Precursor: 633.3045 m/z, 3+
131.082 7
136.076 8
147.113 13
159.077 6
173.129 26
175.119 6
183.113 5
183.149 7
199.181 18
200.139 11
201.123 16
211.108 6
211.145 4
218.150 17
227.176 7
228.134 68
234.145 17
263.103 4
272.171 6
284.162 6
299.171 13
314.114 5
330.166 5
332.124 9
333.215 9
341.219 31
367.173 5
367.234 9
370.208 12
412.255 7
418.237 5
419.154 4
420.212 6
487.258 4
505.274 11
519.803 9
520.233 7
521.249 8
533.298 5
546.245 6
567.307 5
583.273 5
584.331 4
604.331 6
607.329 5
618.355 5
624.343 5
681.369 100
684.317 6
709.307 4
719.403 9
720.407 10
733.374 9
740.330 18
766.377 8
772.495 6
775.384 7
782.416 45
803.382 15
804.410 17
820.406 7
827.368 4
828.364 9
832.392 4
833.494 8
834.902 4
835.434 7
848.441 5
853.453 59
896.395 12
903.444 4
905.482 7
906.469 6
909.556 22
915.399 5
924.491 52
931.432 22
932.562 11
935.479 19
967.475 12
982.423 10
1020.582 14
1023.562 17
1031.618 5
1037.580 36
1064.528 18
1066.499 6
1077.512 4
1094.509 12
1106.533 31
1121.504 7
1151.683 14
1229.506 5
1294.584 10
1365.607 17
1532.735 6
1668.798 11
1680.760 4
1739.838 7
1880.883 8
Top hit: SAAHAS[Formyl]LHQYAEALSDAK [0.85] or anything else [0.15]
Monoisotopic mass: 1896.8966 Da
Ions assigned:
| m/z | ion |
|---|---|
| 131.082 | a2 |
| 136.076 | immonium Y |
| 147.113 | y1 |
| 159.077 | b2 |
| 200.139 | y2-H2O |
| 201.123 | y2-NH3 |
| 218.150 | y2 |
| 367.173 | b4 |
| 420.212 | y4 |
| 533.298 | y5 |
| 583.273 | b11 2+ |
| 604.331 | y6 |
| 733.374 | y7 |
| 766.377 | y14 2+ |
| 775.384 | a8 |
| 803.382 | b8 |
| 804.410 | y8 |
| 834.902 | y15 2+ |
| 903.444 | a9 |
| 931.432 | b9 |
| 967.475 | y9 |
| 1077.512 | y10-H2O |
| 1094.509 | b10 |
| 1294.584 | b12 |
| 1365.607 | b13 |
| 1668.798 | y15 |
| 1680.760 | b16 |
| 1739.838 | y16 |

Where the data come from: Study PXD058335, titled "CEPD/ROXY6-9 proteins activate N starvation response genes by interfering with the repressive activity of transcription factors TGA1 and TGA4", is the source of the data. The sample analysed here came from Arabidopsis thaliana. Sample details: strain: Col-0; material: root; treatment: biotin 150 µM, 1 h; extract: streptavidin pull-down of biotinylated proteins. Protease for the digest: trypsin. Source instrument: Q Exactive HF. Processing: isotope clusters collapsed and converted to charge 1; other peaks left as measured.